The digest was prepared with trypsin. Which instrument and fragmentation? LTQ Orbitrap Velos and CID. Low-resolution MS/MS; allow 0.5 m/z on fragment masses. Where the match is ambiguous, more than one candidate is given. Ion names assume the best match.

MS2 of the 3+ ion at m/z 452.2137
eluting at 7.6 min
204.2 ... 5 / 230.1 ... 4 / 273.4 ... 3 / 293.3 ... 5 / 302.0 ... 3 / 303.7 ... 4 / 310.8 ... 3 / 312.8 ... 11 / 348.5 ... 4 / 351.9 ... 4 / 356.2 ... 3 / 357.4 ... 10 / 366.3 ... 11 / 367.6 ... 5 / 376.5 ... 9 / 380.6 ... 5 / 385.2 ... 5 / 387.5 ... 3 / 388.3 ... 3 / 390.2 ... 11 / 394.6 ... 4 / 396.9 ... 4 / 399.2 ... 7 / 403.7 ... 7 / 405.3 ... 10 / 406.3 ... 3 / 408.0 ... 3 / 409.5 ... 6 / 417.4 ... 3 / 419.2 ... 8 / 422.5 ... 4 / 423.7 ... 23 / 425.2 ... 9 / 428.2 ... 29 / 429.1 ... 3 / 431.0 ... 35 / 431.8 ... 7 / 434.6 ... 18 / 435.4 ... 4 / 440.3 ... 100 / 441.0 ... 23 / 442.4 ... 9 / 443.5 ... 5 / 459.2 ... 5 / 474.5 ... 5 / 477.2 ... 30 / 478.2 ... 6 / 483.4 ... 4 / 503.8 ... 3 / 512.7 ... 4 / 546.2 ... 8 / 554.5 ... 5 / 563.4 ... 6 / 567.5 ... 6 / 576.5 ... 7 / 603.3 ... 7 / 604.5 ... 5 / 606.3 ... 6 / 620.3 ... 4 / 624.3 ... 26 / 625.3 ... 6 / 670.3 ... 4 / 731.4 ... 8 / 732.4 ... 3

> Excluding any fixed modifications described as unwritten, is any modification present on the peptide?
Yes, report oxidation on M8.

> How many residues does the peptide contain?
A total of 13 residues.

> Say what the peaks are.
- 204.2: y2
- 390.2: y4
- 477.2: y5
- 624.3: y6
- 312.8: y6 2+
- 376.5: y7 2+
- 405.3: y8 2+
- 546.2: b5
- 603.3: b6
- 731.4: b7
- 366.3: b7 2+
- 357.4: b7-H2O 2+
- 478.2: y5 isotope
- 625.3: y6 isotope
- 732.4: b7 isotope

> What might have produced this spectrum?
#1 KTTQSGQM(ox)SGEGK (0.99)

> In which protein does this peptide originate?
Cleavage and polyadenylation specificity factor subunit 6 (CPSF6, Q16630), residues 173 to 185.